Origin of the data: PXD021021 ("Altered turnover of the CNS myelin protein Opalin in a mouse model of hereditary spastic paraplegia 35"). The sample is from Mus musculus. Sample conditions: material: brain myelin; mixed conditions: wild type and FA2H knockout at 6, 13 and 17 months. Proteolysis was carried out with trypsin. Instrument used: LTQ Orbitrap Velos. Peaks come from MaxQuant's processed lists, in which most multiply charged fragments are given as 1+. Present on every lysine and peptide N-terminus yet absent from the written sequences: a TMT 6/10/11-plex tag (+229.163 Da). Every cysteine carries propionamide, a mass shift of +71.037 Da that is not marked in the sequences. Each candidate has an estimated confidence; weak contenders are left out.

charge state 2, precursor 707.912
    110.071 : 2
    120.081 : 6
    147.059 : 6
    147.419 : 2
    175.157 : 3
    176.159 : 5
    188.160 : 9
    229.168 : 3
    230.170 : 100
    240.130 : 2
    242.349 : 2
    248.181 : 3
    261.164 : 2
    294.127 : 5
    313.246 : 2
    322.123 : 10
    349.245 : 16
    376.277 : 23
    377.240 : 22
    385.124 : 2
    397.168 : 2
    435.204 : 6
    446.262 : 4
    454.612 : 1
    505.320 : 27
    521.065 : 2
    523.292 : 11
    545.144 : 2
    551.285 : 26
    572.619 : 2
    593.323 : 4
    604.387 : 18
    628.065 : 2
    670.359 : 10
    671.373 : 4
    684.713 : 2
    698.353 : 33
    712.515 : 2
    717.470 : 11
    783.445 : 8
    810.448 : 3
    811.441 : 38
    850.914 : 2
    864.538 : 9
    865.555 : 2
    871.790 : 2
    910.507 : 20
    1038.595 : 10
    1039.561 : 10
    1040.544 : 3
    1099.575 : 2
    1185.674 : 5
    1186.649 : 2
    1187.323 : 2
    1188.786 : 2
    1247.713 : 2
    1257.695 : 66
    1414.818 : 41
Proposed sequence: FCFLVEK, very high, 99%
Modified residues: only the fixed ones
Theoretical neutral mass: 1413.8096 Da
Explained intensity: 74%
Backbone bonds with an ion: 6 of 6
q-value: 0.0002
From protein: BAR/IMD domain-containing adapter protein 2 (Baiap2, Q8BKX1)
Location: 194-200
Observed mass: 1413.809 Da
Order not shown by the fragments: none
Labelled peaks: F immonium 120.081, intact tag 230.170, internal CF-28 294.127, internal CF 322.123, a1 349.245, y1 376.277, b1 377.240, internal CFL 435.204, y2 505.320, a2 523.292, b2 551.285, y3 604.387, a3 670.359, b3 698.353, y4 717.470, a4 783.445, b4 811.441, y5 864.538, b5 910.507, y6 1038.595, b6 1039.561, precursor 1414.818